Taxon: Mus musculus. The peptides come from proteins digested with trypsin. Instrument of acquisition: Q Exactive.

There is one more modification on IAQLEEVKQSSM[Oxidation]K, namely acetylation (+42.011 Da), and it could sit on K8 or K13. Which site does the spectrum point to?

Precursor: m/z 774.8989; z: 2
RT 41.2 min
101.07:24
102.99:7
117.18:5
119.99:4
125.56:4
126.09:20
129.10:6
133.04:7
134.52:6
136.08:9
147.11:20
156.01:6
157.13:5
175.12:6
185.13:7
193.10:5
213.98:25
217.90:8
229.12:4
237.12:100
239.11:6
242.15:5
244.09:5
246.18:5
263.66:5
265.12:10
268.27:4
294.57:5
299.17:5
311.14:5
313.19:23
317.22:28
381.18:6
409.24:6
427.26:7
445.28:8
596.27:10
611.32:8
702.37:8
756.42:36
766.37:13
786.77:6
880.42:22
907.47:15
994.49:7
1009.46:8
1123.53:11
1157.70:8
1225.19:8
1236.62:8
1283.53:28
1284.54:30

K8 is the site: IAQLEEVK[Acetyl]QSSM[Oxidation]K. The ion evidence from y1 at 147.11, y3 at 381.18 and y5 at 596.27 matches a modified K8 and not a modification on K13.

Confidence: near certain
Assigned peaks: [(147.11, "y1"), (381.18, "y3"), (596.27, "y5"), (766.37, "y6"), (994.49, "y8"), (1123.53, "y9"), (1236.62, "y10"), (185.13, "b2"), (313.19, "b3"), (129.10, "y1-H2O"), (702.37, "y6-CH4SO"), (409.24, "b4-NH3"), (157.13, "a2"), (101.07, "Q immonium"), (126.09, "K(ac)-NH3 immonium")]
Likely interfering peptide: TYGGC[Carbamidomethyl]EGPDAMYVK (2+), giving y2 246.18, b2 265.12, y5 611.32, y8 880.42, y9 1009.46, y12 1283.53